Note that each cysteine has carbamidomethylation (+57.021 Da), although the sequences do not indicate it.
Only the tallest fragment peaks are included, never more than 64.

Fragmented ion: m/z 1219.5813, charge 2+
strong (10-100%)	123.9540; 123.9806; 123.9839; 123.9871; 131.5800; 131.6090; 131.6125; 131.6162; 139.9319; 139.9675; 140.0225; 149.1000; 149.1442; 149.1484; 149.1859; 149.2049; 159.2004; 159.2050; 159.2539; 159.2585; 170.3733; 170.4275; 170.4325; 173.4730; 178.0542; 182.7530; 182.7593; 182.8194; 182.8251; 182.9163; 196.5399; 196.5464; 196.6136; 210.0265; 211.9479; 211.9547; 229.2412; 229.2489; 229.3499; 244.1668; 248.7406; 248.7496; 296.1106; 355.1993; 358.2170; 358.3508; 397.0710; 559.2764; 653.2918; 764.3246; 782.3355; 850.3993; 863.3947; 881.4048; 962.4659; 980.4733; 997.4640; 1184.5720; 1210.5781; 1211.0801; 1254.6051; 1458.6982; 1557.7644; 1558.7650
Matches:
1. ELGESHEVVGFGTVFYQGEEPK	fairly confident
Modified residues: none; Theoretical neutral mass: 2437.1438 Da; Error: +1.8 ppm; Share of listed intensity explained: 42%; Cleavages seen: 9 of 21; From protein: PPC domain-containing protein (KsCSTR_41640, Q1PXL8); Taxon: Kuenenia stuttgartiensis; Order not shown by the fragments: E1-H6, G10-F11, G12-V14, Y16-Q17, G18-E20, P21-K22
Identified fragments: 244.1668 y2 +PK, 559.2764 y5 +GEE, 850.3993 y7 +YQ, 997.4640 y8 +F, 1254.6051 y11 +GTV, 1458.6982 y13 +GF, 1557.7644 y14 +V, 653.2918 b6, 782.3355 b7 +E, 881.4048 b8 +V, 980.4733 b9 +V, 1184.5720 b11 +GF, 355.1993 y3-H2O, 764.3246 b7-H2O, 863.3947 b8-H2O, 962.4659 b9-H2O, 1210.5781 p-H2O^2, 1211.0801 p-NH3^2, 1558.7650 y14 iso1

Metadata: This sample is of Candidatus Kuenenia stuttgartensis origin. Enzyme: trypsin. Setup: Orbitrap Fusion, HCD.